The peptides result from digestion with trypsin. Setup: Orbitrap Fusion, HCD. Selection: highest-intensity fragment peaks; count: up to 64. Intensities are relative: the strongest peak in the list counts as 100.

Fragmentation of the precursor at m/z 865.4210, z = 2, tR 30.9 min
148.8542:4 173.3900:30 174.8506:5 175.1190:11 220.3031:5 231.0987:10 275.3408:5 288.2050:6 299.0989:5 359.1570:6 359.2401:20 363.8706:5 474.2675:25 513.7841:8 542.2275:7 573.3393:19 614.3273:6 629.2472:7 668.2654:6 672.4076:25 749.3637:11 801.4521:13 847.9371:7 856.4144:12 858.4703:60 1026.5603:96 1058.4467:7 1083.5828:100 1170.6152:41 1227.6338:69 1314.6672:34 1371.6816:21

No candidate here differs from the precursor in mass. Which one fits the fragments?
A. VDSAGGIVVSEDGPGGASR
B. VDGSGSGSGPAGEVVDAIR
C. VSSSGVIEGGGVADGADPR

The peptide is VDGSGSGSGPAGEVVDAIR (B). b and y ions with a match: 1 for A, 18 for B and 1 for C.

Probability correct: 99%
Fragment annotation:
mz,ion
175.12,y_1
288.21,y_2
359.16,b_4
359.24,y_3
474.27,y_4
513.78,y_10 2+
542.23,b_7-H2O
573.34,y_5
614.33,y_13 2+
629.25,b_8-H2O
672.41,y_6
749.36,y_17-H2O 2+
801.45,y_7
856.41,prec-H2O 2+
858.47,y_8
1026.56,y_10
1058.45,b_13
1083.58,y_11
1170.62,y_12
1227.63,y_13
1314.67,y_14
1371.68,y_15